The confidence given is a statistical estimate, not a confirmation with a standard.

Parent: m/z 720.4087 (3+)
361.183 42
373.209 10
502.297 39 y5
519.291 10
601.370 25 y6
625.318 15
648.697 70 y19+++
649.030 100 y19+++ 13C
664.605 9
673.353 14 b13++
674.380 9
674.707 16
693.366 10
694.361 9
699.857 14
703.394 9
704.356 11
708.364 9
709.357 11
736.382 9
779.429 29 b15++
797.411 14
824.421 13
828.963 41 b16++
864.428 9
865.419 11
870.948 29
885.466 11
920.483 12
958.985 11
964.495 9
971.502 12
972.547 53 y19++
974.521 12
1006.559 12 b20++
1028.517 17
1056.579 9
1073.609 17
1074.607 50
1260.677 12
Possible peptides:
1. ITPSVVAFTDKGEVLVGQVAK via the M+1 peak, strong, 85%
Formula: C98H164N24O30
Intensity explained: 47%
Backbone bonds with an ion: 5 of 20
Residues the ladder does not order: I1-T2, P3-E13, V14-L15, G17-A20

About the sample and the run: Recorded for this sample: organism: acid mine drainage microbial community; material: biofilm; time: time point 0; setting: laboratory bioreactor, 40 °C, aerobic. Peptides were produced with trypsin as the protease. Tandem mass spectra were obtained on LTQ Orbitrap Velos by means of CID fragmentation.